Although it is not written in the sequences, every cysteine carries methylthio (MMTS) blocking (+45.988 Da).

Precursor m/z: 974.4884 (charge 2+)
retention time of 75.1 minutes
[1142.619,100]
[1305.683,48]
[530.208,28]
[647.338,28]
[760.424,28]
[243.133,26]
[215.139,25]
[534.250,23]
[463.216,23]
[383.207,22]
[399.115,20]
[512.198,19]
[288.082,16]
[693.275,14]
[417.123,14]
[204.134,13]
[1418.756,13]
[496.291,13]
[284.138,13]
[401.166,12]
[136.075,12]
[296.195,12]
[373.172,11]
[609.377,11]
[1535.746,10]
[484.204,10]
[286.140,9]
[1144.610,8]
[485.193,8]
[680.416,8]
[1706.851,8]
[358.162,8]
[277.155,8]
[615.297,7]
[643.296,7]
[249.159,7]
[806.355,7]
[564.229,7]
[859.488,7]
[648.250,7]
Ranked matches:
#1 IEN[+0.9840]GDIYPWVILASGDGK [99%]
Modified residues: deamidation on N3; Precursor mass error: -0.2 ppm; Intensity explained: 83%; Source protein: Apyrase-like (LOC103522838, A0A1S3DS04); Location: 94-111; Observed mass: 1946.962 Da
Ions assigned: immonium Y 136.08; y2 204.13; a2 215.14; b2 243.13; IY-CO internal 249.16; IY internal 277.16; PW internal 284.14; GDI internal 286.14; N[+0.9840]GD internal 288.08; b3 358.16; PWV internal 383.21; N[+0.9840]GDI internal 401.17; EN[+0.9840]GD internal 417.12; y5 463.22; PWVI internal 496.29; b5-H2O 512.20; b5 530.21; y6 534.25; PWVIL internal 609.38; a6 615.30; b6 643.30; y7 647.34; PWVILA internal 680.42; y8 760.42; b7 806.36; y9 859.49; y11 1142.62; y12 1305.68; y13 1418.76

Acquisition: Organism(s): Diaphorina citri. Digestion: trypsin. Measured on Q Exactive.